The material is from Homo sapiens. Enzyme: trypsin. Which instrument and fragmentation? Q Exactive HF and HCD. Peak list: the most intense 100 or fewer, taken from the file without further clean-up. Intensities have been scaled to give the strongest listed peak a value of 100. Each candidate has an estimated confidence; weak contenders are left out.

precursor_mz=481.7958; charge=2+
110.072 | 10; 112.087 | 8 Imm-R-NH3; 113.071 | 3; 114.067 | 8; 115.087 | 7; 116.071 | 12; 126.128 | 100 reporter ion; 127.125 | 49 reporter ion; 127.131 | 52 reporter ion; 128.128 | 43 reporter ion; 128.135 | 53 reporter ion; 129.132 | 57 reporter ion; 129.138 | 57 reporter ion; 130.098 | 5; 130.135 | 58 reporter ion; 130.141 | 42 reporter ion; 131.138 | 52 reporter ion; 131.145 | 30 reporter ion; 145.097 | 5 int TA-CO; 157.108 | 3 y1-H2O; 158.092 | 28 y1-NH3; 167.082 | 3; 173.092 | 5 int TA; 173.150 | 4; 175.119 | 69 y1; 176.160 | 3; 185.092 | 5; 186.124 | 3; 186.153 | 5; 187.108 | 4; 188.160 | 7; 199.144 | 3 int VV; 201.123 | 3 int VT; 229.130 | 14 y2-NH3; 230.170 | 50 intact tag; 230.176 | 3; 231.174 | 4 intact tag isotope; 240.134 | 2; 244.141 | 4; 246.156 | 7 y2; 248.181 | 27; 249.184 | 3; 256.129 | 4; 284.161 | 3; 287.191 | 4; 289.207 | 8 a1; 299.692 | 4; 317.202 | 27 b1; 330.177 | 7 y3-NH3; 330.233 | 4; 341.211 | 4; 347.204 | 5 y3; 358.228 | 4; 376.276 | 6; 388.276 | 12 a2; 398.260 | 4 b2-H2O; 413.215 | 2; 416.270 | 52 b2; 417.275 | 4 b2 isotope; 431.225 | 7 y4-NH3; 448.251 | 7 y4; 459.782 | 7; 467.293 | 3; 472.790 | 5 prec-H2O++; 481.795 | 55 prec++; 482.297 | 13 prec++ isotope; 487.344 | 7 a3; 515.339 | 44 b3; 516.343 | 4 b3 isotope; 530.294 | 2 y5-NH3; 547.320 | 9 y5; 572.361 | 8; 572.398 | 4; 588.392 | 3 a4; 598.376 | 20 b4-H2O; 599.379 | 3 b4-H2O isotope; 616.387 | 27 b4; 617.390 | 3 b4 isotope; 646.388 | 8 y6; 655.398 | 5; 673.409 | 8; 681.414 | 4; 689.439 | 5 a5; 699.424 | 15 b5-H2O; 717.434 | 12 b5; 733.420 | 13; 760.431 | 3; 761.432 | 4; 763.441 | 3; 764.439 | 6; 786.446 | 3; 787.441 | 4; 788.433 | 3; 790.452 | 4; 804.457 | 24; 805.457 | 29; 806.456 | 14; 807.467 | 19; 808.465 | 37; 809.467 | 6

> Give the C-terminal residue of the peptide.
Arginine, written R.

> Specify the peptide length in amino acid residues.
7 residues in total.

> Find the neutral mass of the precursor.
The expression (m/z − 1.00728) × 2 evaluates to 961.577 Da.

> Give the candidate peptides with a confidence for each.
- [TMT6plex]-SVVTTAR: high, 99%

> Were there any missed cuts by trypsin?
None present.

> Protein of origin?
SWI/SNF-related matrix-associated actin-dependent regulator of chromatin subfamily E member 1 (SMARCE1, Q969G3), residues 217 to 223.

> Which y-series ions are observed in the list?
y1, y2, y3, y4, y5 and y6.